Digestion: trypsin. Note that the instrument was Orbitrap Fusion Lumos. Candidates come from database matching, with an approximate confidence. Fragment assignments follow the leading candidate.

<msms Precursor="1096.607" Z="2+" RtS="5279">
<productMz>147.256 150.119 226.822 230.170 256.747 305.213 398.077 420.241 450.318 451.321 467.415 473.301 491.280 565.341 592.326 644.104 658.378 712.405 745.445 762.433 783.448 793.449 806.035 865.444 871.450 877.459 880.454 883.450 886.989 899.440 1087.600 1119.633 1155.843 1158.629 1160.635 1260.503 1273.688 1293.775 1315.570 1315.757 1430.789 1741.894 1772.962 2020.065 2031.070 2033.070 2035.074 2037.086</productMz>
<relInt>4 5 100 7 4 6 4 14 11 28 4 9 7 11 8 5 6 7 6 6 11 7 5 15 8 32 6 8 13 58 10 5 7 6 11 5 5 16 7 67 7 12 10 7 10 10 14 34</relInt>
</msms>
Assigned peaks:
1315.757 → y9
877.459 → b6
451.321 → y1
420.241 → b1
886.989 → y14^2
1741.894 → b14
1087.600 → precursor-H2O^2
1772.962 → y14
592.326 → b3
491.280 → b2
1430.789 → y10
762.433 → b5
305.213 → cleaved tag
658.378 → y9^2
1119.633 → y7
1273.688 → b10
Putative IDs:
  (tmtpro)-DATGIDPVSLIAFDK(tmtpro) with a sodium ion in place of a proton (+21.982 Da); the site is not settled	90%